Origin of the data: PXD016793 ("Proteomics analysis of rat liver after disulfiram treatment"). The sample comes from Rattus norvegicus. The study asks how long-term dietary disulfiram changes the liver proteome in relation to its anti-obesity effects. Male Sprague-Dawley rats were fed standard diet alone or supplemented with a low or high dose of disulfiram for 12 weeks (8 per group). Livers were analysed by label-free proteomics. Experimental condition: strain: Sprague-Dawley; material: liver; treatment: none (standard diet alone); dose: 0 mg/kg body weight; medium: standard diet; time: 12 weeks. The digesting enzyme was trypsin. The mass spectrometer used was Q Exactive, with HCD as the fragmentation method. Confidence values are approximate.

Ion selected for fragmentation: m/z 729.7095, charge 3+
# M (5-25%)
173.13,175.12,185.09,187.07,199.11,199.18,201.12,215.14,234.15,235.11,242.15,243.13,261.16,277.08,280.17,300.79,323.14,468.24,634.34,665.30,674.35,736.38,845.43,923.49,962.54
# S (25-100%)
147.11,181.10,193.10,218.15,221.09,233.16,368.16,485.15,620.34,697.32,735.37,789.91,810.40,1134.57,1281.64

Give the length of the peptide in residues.
20 amino acid residues.

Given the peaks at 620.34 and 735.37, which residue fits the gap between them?
gap=115.03; residue=aspartate (D); residue mass=115.03

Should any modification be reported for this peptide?
The answer is no.

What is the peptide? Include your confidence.
GYFIQPTVFGDVKDGMTIAK [very high]

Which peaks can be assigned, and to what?
mz,ion
147.11,y1
181.10,int. PT-H2O
193.10,a2
199.11,int. PT
201.12,y2-NH3
215.14,int. TI
218.15,y2
221.09,b2
233.16,int. FI-CO
242.15,int. IQ
261.16,int. FI
368.16,b3
620.34,y6
735.37,y7
789.91,y15++
845.43,y16-NH3++
962.54,y9
1134.57,y11
1281.64,y12

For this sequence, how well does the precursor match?
The m/z calculates to 729.7100, so the error is -0.7 ppm.

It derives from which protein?
Aldehyde dehydrogenase, mitochondrial (Aldh2, P11884), residues 397 to 416.